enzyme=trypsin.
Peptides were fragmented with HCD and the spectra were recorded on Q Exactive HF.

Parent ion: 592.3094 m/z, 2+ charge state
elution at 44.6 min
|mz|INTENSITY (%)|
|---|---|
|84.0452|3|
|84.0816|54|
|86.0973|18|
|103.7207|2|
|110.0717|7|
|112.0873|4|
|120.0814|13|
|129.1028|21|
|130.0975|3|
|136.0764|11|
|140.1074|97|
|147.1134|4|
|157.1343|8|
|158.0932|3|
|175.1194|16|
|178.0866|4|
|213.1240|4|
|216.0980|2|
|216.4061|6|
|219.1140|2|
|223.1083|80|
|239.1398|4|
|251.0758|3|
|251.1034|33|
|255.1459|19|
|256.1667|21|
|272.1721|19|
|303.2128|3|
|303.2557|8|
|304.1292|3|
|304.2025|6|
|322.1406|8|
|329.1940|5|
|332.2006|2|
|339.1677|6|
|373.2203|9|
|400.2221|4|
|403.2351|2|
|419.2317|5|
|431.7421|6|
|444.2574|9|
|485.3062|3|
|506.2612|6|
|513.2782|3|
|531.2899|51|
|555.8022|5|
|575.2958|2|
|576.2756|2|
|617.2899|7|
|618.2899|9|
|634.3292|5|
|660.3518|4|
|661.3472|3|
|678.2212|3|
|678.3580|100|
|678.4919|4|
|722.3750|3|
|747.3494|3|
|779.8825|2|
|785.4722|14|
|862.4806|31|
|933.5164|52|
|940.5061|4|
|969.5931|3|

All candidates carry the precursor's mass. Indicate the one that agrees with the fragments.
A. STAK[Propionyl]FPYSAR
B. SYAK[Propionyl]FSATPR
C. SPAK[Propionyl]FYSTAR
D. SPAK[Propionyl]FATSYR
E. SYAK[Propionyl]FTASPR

Answer: B
Matched b and y ions per candidate: 1 for A, 12 for B, 1 for C, 1 for D and 10 for E.

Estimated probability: 0.90
Interpreted peaks: 112.0873 -> imm. R-NH3, 120.0814 -> imm. F, 136.0764 -> imm. Y, 158.0932 -> y1-NH3, 175.1194 -> y1, 223.1083 -> a2, 251.1034 -> b2, 255.1459 -> y2-NH3, 256.1667 -> internal AK[Propionyl], 272.1721 -> y2, 304.1292 -> b3-H2O, 304.2025 -> internal K[Propionyl]F-CO, 322.1406 -> b3, 332.2006 -> internal K[Propionyl]F, 373.2203 -> y3, 403.2351 -> internal AK[Propionyl]F, 419.2317 -> internal YAK[Propionyl], 431.7421 -> y7(2+), 444.2574 -> y4, 506.2612 -> b4, 513.2782 -> y5-H2O, 531.2899 -> y5, 660.3518 -> y6-H2O, 678.3580 -> y6, 862.4806 -> y7, 933.5164 -> y8